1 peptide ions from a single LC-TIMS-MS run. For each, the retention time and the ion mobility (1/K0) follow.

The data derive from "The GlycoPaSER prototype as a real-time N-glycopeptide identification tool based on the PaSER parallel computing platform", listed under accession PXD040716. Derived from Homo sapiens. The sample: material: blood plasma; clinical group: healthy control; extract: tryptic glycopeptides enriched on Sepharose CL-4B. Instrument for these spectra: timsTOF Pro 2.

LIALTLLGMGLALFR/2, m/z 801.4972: 18.2 min, 1/K0 1.284